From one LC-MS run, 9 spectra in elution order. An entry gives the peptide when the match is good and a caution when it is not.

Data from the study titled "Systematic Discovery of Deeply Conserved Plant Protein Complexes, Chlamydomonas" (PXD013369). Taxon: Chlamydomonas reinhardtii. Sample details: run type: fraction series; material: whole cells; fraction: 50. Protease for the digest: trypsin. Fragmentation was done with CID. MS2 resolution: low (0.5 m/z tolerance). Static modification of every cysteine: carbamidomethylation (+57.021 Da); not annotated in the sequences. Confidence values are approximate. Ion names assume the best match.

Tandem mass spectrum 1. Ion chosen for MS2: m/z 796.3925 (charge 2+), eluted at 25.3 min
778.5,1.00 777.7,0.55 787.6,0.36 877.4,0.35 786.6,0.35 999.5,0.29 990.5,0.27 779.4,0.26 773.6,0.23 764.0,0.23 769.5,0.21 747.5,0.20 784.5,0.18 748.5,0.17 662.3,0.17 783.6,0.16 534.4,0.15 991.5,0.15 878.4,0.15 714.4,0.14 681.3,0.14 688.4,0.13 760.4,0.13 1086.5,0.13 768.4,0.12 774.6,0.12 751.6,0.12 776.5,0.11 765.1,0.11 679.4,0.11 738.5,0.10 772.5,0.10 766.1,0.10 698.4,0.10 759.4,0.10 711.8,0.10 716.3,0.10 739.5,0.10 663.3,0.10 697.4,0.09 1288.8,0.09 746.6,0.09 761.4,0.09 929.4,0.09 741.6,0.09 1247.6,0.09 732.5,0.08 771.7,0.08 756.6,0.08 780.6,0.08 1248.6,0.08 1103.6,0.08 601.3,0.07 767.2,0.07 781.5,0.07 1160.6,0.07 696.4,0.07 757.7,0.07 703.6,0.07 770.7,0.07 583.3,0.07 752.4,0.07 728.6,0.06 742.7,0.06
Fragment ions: y4 (534.4), b6-H2O (583.3), b6 (601.3), y6 (662.3), y6 isotope (663.3), y13^2+ (688.4), b7-H2O (696.4), b7-NH3 (697.4), b7 (714.4), precursor-H2O^2+ (786.6), y8 (877.4), y8 isotope (878.4), b9 (929.4), y9 (990.5), y9 isotope (991.5), y10-NH3 (1086.5), y10 (1103.6), y11 (1160.6), y12 (1247.6), y12 isotope (1248.6)
Best match: SQQSGILSQGATEER isolated at M+1 [confident]
Molecular formula: C63H107N21O27; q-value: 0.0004

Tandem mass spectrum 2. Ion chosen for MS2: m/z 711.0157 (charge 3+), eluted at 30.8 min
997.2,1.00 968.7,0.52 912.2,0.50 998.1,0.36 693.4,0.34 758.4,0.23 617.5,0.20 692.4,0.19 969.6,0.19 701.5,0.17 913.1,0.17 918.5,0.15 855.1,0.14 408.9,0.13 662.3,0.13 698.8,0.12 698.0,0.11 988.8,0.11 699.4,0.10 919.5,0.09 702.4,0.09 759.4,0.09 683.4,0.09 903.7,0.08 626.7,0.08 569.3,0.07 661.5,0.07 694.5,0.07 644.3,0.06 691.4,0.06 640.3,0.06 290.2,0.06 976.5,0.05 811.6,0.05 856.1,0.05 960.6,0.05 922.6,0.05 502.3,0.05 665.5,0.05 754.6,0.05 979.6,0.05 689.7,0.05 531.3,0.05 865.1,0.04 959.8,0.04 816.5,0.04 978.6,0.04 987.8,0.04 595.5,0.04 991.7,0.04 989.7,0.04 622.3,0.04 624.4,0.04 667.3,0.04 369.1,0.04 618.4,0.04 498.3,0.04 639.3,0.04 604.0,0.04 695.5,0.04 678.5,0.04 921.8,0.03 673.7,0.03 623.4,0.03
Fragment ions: b3-H2O (290.2), y6^2+ (408.9), y4 (531.3), y12^2+ (698.0), y13^2+ (754.6), y14^2+ (811.6), y6 (816.5), y15^2+ (855.1), b16^2+ (865.1), y16^2+ (912.2), y17^2+ (968.7), b18^2+ (978.6), y18^2+ (997.2)
Best match: HGLNSNLGFSATDREENIR isolated at M+1 [confident]
Molecular formula: C88H140N30O32; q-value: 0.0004

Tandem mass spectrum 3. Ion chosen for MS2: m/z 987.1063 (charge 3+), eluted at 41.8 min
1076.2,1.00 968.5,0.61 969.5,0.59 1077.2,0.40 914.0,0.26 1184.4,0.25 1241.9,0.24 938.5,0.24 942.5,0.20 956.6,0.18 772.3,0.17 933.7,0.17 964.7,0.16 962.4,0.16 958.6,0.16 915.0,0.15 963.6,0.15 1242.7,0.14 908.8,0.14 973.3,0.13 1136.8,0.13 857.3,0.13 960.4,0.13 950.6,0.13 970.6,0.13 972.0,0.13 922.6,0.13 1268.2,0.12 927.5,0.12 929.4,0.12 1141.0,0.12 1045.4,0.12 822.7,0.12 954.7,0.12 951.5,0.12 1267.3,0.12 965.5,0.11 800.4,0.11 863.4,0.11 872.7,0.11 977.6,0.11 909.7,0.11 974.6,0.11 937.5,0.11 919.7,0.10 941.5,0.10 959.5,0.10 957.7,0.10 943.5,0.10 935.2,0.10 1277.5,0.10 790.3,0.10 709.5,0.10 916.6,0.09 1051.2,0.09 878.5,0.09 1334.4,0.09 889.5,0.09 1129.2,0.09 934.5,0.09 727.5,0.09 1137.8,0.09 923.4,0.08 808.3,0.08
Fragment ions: b9 (808.3), y7 (857.3), y16^2+ (878.5), y17^2+ (914.0), y8 (956.6), y8 isotope (957.7), y20^2+ (1076.2), y26^2+ (1334.4)
Best match: FSGGGADSEPQVACASSADAHVYVAGYER isolated at M+1 [fairly confident]
Molecular formula: C125H184N36O46S; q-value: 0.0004

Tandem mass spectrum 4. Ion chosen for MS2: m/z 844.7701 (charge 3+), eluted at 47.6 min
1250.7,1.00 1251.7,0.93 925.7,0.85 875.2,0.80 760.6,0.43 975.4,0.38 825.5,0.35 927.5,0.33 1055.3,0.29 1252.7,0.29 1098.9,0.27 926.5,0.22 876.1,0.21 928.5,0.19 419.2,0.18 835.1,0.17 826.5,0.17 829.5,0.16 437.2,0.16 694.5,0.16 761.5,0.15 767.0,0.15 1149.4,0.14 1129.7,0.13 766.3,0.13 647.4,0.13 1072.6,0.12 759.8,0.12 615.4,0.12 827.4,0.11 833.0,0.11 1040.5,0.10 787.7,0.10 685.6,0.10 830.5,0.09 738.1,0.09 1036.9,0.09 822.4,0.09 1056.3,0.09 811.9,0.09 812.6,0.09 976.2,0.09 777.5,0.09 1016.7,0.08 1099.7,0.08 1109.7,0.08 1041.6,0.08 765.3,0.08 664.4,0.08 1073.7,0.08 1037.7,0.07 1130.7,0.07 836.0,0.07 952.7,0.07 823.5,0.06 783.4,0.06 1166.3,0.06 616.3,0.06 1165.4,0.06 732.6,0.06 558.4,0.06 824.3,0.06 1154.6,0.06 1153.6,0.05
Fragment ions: b7-H2O (765.3), b7 (783.4), y17^2+ (875.2), y18^2+ (925.7), y19^2+ (975.4), y20^2+ (1055.3), y21^2+ (1098.9), b22^2+ (1129.7), y22^2+ (1149.4), y10-H2O (1153.6), y10-NH3 (1154.6)
Best match: SFTSCVTPGPVAGVDKAQLINDVR isolated at M+1 [confident]
Molecular formula: C109H179N31O36S; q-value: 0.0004

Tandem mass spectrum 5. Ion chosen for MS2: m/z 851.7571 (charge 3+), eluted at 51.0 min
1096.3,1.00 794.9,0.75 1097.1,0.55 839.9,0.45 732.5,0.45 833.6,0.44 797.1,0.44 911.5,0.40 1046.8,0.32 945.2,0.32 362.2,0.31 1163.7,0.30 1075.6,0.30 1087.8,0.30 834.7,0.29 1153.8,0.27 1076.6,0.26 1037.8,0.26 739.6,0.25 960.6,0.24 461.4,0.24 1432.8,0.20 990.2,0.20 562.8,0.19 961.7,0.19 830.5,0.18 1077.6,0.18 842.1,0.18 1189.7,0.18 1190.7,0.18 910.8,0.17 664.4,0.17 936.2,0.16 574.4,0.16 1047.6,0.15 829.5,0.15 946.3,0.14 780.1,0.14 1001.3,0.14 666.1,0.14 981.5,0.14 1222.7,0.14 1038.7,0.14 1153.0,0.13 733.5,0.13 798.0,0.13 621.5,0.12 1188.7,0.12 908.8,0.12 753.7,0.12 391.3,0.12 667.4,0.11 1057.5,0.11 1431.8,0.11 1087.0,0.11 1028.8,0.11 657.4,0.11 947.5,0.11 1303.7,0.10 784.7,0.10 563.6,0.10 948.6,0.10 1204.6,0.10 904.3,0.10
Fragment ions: y3 (362.2), y4 (461.4), y5 (574.4), b12-H2O^2+ (621.5), b6 (664.4), b13^2+ (666.1), y7 (732.5), y7 isotope (733.5), y14^2+ or b14^2+ (739.6), b15^2+ (797.1), y8-H2O (829.5), y8-NH3 (830.5), y18^2+ (945.2), y9 (960.6), b19^2+ (990.2), b20-H2O^2+ (1037.8), b20^2+ (1046.8), b10-H2O (1057.5), b10 or y10 (1075.6), b21^2+ (1096.3), b11 (1188.7), y11 (1222.7)
Best match: EYGDAQPADKIAAFDLDGTLVNTK isolated at M+1 [confident]
Molecular formula: C112H174N28O40; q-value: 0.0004

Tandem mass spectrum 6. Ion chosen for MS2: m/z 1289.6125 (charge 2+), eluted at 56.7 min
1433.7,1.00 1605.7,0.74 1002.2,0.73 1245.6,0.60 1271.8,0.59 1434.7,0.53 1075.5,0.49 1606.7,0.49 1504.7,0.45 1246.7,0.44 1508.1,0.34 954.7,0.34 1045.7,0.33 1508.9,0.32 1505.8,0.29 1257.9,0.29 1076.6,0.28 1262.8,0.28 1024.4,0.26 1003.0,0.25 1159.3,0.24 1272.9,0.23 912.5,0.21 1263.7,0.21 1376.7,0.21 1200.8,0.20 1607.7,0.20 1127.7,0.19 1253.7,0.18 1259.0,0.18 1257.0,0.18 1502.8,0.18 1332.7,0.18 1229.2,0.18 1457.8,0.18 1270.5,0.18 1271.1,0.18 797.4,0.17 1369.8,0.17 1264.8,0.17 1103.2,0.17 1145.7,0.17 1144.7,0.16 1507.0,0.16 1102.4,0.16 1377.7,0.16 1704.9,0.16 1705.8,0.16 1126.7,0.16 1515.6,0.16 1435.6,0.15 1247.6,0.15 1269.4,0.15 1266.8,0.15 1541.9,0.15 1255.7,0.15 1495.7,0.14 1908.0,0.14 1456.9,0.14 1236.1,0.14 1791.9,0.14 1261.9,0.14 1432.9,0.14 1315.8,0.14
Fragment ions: y6 (797.4), y7 (912.5), y19^2+ (1002.2), y20^2+ (1045.7), y8 (1075.5), y8 isotope (1076.6), b12-H2O (1126.7), b12-NH3 (1127.7), b12 (1144.7), y22^2+ (1159.3), y10 (1245.6), y10 isotope (1246.7), b14 (1332.7), y11 (1376.7), y11 isotope (1377.7), y12 (1433.7), y12 isotope (1434.7), b16 (1502.8), y13 (1504.7), y13 isotope (1505.8), y14 (1605.7), y14 isotope (1606.7), y15 (1704.9), y15 isotope (1705.8), y16 (1791.9)
Best match: IFINSPGGSVTAGMGIYDAM(+15.99)MLCR isolated at M+1 [tentative] / IFINSPGGSVTAGMGIYDAMM(+15.99)LCR isolated at M+1 [tentative]
These differ only in where the modification sits.

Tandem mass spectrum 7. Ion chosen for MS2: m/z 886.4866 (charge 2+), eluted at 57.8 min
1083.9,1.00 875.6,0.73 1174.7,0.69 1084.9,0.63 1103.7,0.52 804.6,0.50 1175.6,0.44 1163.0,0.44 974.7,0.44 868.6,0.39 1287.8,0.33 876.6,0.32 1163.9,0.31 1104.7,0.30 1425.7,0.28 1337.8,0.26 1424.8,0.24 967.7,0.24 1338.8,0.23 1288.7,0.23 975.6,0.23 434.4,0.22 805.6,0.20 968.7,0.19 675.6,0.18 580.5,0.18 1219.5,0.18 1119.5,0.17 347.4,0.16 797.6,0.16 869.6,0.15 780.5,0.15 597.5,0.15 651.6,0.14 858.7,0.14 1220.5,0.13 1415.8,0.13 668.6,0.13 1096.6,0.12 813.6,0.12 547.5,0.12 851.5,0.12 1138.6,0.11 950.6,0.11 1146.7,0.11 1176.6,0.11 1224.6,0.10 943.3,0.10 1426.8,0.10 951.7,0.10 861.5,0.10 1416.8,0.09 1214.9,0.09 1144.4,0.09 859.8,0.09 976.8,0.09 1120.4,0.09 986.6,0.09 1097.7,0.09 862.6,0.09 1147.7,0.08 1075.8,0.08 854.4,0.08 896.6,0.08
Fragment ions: y3 (347.4), y4 (434.4), y5 (547.5), b6 (597.5), b7 (668.6), y6 (675.6), b8-NH3 (780.5), b8 (797.6), y7 (804.6), y7 isotope (805.6), y8 (875.6), y8 isotope (876.6), b9 (896.6), b10-NH3 (950.6), b10 (967.7), y9 (974.7), y9 isotope (975.6), b11 (1096.6), b11 isotope (1097.7), y10 (1103.7), y10 isotope (1104.7), y11 (1174.7), y11 isotope (1175.6), b12 (1224.6), y12 (1287.8), y12 isotope (1288.7), b13 (1337.8), b13 isotope (1338.8), y13 (1415.8), y13 isotope (1416.8), b14 (1424.8)
Best match: GLNAQLAEVAEQLSSLK isolated at M+1 [confident]
Molecular formula: C76H131N21O27; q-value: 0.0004

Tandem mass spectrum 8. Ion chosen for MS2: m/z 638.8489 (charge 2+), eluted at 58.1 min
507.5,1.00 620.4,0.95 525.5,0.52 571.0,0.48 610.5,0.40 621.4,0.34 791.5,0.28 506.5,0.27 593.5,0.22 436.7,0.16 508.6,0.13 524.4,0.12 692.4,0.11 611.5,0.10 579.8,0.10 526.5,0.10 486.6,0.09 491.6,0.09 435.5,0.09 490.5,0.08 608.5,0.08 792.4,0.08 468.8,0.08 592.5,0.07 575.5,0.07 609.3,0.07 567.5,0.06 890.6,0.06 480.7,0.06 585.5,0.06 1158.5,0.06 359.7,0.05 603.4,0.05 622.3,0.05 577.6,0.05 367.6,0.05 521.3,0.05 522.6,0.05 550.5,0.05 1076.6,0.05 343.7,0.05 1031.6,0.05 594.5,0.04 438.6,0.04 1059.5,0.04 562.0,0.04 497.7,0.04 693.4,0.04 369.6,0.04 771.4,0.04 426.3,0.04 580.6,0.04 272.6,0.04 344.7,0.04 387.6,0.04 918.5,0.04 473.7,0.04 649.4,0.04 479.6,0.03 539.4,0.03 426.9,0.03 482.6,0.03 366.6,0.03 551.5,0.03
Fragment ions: b5 (486.6), y4 (506.5), b6-H2O (567.5), y5 (577.6), b6 (585.5), y6 (692.4), y6 isotope (693.4), b8 (771.4), y7 (791.5), y7 isotope (792.4), b9 (918.5), b10 (1031.6), y10 (1076.6)
Best match: SLDAVVDAFLAR [fairly confident]
Molecular formula: C57H93N15O18; Precursor error: +0.7 ppm; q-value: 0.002

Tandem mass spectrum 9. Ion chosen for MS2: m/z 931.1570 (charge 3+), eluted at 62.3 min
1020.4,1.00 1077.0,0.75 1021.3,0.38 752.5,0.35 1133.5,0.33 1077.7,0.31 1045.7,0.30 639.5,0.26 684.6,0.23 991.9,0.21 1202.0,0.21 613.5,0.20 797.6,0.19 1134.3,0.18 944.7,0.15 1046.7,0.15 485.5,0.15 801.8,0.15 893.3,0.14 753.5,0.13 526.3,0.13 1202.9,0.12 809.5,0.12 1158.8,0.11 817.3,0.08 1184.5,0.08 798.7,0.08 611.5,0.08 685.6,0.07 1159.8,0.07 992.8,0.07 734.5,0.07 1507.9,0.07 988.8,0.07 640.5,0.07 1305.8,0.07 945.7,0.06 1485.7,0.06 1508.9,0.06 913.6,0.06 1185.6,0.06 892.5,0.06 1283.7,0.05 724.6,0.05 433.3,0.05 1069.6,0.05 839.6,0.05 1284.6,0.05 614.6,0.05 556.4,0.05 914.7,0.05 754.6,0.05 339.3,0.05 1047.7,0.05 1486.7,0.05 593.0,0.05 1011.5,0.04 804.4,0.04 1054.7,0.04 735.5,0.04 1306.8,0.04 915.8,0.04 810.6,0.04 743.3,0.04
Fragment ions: y4 (485.5), b4 (526.3), y5 (556.4), b10^2+ (593.0), y6 (613.5), y6 isotope (614.6), b5 (639.5), b5 isotope (640.5), y7 (684.6), y7 isotope (685.6), b6 (752.5), b6 isotope (753.5), y8 (797.6), y8 isotope (798.7), y22^3+ (801.8), y15^2+ (804.4), b7 (809.5), b7 isotope (810.6), b14^2+ (817.3), y9 (944.7), y9 isotope (945.7), y18^2+ (991.9), y19^2+ (1020.4), y10 (1045.7), y10 isotope (1046.7), b9 (1069.6), y20^2+ (1077.0), y21^2+ (1133.5), y11 (1158.8), y11 isotope (1159.8), b10 (1184.5), b10 isotope (1185.6), y22^2+ (1202.0), b11 (1283.7), b11 isotope (1284.6), y12 (1305.8), y12 isotope (1306.8), b13 (1485.7), b13 isotope (1486.7), y14 (1507.9), y14 isotope (1508.9)
Best match: DCLHLLGPYDVSDFLTFLAGAPLKK isolated at M+1 [confident]
Molecular formula: C130H200N30O36S; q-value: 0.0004